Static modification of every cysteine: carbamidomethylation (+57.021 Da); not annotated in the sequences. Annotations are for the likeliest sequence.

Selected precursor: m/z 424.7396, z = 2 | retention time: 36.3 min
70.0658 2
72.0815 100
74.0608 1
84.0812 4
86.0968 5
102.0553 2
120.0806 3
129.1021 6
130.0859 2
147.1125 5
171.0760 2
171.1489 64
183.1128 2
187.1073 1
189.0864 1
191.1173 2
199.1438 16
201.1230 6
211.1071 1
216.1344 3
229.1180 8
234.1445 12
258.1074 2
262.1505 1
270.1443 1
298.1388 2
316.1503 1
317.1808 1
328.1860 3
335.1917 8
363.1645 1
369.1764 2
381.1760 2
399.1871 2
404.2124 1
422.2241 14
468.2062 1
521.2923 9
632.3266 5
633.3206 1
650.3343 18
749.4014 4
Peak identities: 147.1125: y1 +K, 234.1445: y2 +S, 335.1917: y3 +T, 422.2241: y4 +S, 521.2923: y5 +V, 650.3343: y6 +E, 749.4014: y7 +V, 199.1438: b2 +VV, 328.1860: b3 +E, 129.1021: y1-H2O, 130.0859: y1-NH3, 216.1344: y2-H2O, 317.1808: y3-H2O, 404.2124: y4-H2O, 632.3266: y6-H2O, 171.1489: a2, 171.0760: internal ST-H2O, 187.1073: internal VS, 189.0864: internal ST, 201.1230: internal VE-CO, 211.1071: internal VE-H2O, 229.1180: internal VE, 298.1388: internal EVS-H2O, 316.1503: internal EVS, 72.0815: immonium V, 74.0608: immonium T, 84.0812: immonium K-NH3, 102.0553: immonium E
Call: VVEVSTSK
ID confidence: secure
Lower-ranked matches: nothing close
Theoretical neutral mass: 847.4651 Da | Precursor mass error: -0.5 ppm | Bonds covered: 7 of 7 | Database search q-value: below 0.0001 | Precursor neutral mass: 847.465 Da

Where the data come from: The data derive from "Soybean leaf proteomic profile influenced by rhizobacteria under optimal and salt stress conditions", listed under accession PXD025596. Taxon: Glycine max. Conditions of this sample: material: leaf; setting: growth chamber, vermiculite; time: 28 days after planting. Digestion enzyme: trypsin. The data come from Q Exactive HF.